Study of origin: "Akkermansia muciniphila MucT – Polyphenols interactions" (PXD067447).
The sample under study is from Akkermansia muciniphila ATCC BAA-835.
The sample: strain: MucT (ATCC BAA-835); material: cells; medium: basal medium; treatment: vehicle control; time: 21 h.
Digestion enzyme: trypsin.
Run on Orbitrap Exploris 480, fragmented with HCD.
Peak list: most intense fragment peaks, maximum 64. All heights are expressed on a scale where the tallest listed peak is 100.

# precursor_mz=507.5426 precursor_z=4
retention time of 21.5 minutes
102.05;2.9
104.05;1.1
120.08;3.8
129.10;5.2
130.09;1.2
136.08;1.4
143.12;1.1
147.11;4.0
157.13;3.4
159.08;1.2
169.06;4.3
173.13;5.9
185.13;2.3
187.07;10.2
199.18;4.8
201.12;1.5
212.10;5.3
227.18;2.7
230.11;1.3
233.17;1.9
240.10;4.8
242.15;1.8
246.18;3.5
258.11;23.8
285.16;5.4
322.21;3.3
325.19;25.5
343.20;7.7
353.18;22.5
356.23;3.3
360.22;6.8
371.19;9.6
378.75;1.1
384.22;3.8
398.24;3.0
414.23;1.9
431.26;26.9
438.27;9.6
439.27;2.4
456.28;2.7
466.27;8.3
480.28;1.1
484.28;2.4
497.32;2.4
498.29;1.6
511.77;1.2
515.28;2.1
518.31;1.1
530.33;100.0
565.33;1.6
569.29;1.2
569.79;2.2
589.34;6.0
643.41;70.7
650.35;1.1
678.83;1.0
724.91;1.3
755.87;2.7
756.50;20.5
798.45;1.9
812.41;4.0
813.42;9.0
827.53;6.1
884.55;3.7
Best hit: LIGGRYSLFDYVVRAAVK
ID confidence: 0.90
Elemental formula: C95H151N25O24 | Bonds covered: 5 of 17 | Protein match: Biotin/lipoyl attachment domain-containing protein (Amuc_0947, B2UQP4) | Protein positions: 185-202 | Measured neutral mass: 2026.141 Da | Residues whose order the peaks leave open: G3-R5, Y6-V12, V13-A16
Assignments: {"147.11": "y1", "246.18": "y2", "643.41": "y6", "322.21": "y6++", "227.18": "b2", "497.32": "b5", "129.10": "y1-H2O", "130.09": "y1-NH3", "199.18": "a2", "242.15": "int AAV", "518.31": "int YVVR", "120.08": "immonium F", "136.08": "immonium Y"}
Further peaks fit a co-eluting peptide: EGALIVANVK, 2+, precursor 507.30. Ions: b2 187.07, b3 258.11, y3 360.22, b4 371.19, y4 431.26, b5 484.28, y5 530.33, y8 827.53, y9 884.55